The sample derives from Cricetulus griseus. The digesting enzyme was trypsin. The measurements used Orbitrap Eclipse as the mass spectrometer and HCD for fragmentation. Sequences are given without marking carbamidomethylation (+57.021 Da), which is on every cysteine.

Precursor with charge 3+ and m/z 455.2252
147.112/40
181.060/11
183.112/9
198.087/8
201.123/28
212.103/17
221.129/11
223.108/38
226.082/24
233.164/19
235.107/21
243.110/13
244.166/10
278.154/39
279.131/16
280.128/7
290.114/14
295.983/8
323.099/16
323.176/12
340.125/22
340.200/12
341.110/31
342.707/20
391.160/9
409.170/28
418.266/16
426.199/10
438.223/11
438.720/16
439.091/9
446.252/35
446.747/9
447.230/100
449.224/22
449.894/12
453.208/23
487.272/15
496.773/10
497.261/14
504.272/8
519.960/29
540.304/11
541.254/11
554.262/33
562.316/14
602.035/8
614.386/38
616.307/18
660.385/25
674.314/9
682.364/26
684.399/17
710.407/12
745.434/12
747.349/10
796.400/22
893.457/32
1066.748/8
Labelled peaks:
| m/z | ion |
|---|---|
| 147.112 | y1 |
| 278.154 | y2 |
| 554.262 | y4 |
| 682.364 | y5 |
| 796.400 | y6 |
| 893.457 | y7 |
| 447.230 | y7^2 |
| 243.110 | b2 |
| 438.223 | y7-18^2 |
| 438.720 | y7-17^2 |
| 226.082 | b2-17 |
| 340.125 | b3-18 |
| 341.110 | b3-17 |
| 453.208 | b4-18 |
| 449.224 | parent-18^3 |
| 212.103 | int PN |
| 340.200 | int PNK |
| 616.307 | int PNKFE |
| 747.349 | int PNKFEM |
Putative peptide: QNDIPNKFEMK (99%)
Monoisotopic mass: 1362.6602 Da | Cleavages seen: 7 of 10 | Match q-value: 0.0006 | Observed mass: 1362.654 Da | Stretches of unproven order: Q1-N2, D3-I4, F8-E9